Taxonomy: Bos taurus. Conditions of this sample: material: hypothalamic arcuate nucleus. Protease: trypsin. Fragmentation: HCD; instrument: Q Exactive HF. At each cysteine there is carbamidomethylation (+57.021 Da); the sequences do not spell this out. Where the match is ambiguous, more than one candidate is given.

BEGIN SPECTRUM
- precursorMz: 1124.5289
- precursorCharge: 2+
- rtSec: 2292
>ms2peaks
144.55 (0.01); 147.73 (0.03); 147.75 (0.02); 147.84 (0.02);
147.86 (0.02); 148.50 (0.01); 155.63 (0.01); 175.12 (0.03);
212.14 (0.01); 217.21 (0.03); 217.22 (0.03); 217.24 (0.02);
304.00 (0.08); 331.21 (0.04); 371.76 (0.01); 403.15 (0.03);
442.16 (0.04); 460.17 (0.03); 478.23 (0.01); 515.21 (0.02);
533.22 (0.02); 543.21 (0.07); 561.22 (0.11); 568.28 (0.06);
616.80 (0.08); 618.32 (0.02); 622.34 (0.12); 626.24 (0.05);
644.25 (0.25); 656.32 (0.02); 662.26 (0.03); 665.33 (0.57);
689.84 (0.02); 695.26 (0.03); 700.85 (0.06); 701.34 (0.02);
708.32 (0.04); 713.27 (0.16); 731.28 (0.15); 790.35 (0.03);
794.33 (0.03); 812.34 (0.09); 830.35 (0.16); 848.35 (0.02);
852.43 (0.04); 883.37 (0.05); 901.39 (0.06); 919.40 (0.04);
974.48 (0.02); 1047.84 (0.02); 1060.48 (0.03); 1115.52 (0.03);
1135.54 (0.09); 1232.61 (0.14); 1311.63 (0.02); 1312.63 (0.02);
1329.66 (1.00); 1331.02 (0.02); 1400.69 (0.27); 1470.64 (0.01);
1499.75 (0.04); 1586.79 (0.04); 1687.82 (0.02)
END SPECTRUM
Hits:
#1 [+42.0106]-SGDTGTTSVAPPPGETEPGHGVR (99%)
Calculated mass: 2247.0404 Da; Mass error: +1.3 ppm; Share of listed intensity explained: 79%; Bonds covered: 13 of 22; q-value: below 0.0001; From protein: Migration and invasion enhancer 1 (MIEN1, Q148C8); Position in protein: 2-24; Protein's organism: Bos taurus; Measured neutral mass: 2247.043 Da; Residues whose order the peaks leave open: S1-T4, P13-E15, T16-E17, P18-H20, G21-V22
Fragment ions: 175.12 (y1), 331.21 (y3), 622.34 (y6), 852.43 (y8), 1135.54 (y11), 568.28 (y11++), 1232.61 (y12), 616.80 (y12++), 1329.66 (y13), 665.33 (y13++), 1400.69 (y14), 700.85 (y14++), 1499.75 (y15), 1586.79 (y16), 1687.82 (y17), 403.15 (b4), 460.17 (b5), 561.22 (b6), 662.26 (b7), 848.35 (b9), 919.40 (b10), 1311.63 (y13-H2O), 1312.63 (y13-NH3), 656.32 (y13-H2O++), 442.16 (b5-H2O), 543.21 (b6-H2O), 644.25 (b7-H2O), 731.28 (b8-H2O), 830.35 (b9-H2O), 901.39 (b10-H2O), 533.22 (a6), 1115.52 (precursor-H2O++), 478.23 (PPPGE internal)